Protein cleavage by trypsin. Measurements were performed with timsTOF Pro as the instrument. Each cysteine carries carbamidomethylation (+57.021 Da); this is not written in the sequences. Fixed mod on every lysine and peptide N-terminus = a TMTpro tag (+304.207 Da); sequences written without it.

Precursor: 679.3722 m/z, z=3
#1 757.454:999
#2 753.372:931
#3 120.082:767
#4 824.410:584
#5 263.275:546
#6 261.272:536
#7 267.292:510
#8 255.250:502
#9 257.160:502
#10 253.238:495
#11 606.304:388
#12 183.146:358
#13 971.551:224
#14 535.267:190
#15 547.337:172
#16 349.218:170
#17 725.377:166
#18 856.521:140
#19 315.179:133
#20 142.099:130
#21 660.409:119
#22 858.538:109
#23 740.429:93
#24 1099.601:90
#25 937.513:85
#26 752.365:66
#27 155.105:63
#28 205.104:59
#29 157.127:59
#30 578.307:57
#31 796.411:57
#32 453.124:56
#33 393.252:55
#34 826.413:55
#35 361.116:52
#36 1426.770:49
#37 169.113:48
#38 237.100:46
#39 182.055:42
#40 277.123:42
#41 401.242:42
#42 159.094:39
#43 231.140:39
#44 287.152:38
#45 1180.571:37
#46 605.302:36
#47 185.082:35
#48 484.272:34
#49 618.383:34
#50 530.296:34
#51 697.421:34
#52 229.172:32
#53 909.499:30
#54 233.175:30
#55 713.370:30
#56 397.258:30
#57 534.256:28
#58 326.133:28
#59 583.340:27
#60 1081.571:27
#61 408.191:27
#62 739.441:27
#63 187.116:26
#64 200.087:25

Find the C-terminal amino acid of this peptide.
The residue is arginine (R).

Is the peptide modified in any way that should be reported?
Nope.

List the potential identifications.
{"DDAFALQDVPLSSVVR": "near certain"}

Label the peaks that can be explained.
660.41 y6 | 757.45 y7 | 856.52 y8 | 971.55 y9 | 1099.60 y10 | 535.27 b2 | 606.30 b3 | 753.37 b4 | 824.41 b5 | 1180.57 b8 | 257.16 y2-NH3 | 530.30 y5-NH3 | 739.44 y7-H2O | 740.43 y7-NH3 | 578.31 a3 | 725.38 a4 | 796.41 a5 | 484.27 int PLSSV | 583.34 int PLSSVV | 120.08 Imm-F

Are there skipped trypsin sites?
Count: 0.

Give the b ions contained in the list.
b2, b3, b4, b5 and b8.

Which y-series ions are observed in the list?
y6, y7, y8, y9 and y10.